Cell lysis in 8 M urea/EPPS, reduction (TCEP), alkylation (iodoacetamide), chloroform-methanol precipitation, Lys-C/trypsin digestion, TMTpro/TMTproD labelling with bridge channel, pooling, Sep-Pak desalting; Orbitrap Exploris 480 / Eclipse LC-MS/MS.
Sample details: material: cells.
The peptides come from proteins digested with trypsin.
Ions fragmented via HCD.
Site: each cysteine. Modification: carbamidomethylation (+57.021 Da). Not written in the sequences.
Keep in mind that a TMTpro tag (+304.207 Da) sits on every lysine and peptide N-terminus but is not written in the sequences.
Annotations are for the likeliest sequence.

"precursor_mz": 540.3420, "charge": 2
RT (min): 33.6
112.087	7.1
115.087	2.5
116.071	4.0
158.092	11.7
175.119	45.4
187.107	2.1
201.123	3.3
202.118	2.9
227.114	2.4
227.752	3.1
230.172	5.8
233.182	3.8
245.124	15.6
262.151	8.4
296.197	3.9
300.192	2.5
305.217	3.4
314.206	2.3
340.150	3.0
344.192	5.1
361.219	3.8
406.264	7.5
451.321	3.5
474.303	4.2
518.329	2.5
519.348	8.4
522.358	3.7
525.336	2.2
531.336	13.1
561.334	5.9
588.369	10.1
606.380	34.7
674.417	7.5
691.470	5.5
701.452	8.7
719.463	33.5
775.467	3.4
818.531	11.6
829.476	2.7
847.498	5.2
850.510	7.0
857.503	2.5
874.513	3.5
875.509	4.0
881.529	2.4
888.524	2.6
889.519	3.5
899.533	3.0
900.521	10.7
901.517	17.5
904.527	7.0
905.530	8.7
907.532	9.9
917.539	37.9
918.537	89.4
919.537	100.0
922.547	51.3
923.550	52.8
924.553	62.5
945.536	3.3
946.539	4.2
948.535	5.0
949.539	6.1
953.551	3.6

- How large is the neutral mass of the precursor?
  1078.669 Da, where the mass equals 2 times (m/z − 1.00728).

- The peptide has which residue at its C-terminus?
  R (arginine).

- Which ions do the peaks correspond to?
  175.119 y1 +R, 262.151 y2 +S, 361.219 y3 +V, 474.303 y4 +L, 561.334 y5 +S, 674.417 y6 +L, 406.264 b1 +T, 519.348 b2 +L, 606.380 b3 +S, 719.463 b4 +L, 818.531 b5 +V, 158.092 y1-NH3, 245.124 y2-NH3, 344.192 y3-NH3, 588.369 b3-H2O, 701.452 b4-H2O, 691.470 a4, 531.336 prec-H2O 2+, 296.197 int LSL-H2O, 300.192 int SLV, 314.206 int LSL, 112.087 R-NH3 immonium, 305.217 whole tag

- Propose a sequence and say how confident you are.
  TLSLVSR
Assignment confidence: 0.99

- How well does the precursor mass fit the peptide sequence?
  Theoretical m/z 540.3408; mass error +2.2 ppm.

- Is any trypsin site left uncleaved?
  Zero missed sites.

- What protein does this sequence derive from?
  Cleavage and polyadenylation specificity factor subunit 1 (CPSF1, Q10570), residues 1242 to 1248.